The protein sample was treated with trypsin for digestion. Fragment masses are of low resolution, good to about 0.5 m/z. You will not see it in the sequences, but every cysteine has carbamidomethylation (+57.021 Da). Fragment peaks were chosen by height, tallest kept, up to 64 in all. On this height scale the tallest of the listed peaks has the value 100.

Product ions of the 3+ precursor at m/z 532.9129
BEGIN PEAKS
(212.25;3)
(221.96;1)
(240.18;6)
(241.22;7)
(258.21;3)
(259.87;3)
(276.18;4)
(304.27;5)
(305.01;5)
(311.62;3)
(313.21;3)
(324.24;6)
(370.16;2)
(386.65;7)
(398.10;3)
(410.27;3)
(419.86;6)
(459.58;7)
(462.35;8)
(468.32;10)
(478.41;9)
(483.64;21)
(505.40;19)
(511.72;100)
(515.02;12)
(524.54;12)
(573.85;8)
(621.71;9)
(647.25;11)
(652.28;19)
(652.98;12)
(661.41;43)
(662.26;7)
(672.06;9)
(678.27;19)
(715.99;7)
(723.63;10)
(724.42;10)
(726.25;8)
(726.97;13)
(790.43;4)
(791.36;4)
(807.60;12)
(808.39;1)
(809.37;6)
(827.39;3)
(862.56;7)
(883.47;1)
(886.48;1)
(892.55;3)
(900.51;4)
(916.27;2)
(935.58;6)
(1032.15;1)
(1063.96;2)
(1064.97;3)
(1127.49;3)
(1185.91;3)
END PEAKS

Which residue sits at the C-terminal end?
The residue is lysine (K).

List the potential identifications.
M[+15.9949]KEQEKECELEK
Estimated confidence: 99%

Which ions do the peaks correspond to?
259.87 is y4++, 678.27 is y5+ +C, 935.58 is y7+ +KE, 468.32 is y7++, 790.43 is b6+, 726.25 is b11++, 652.28 is b10-H2O++ or y10-H2O++, 661.41 is y10++ or b10++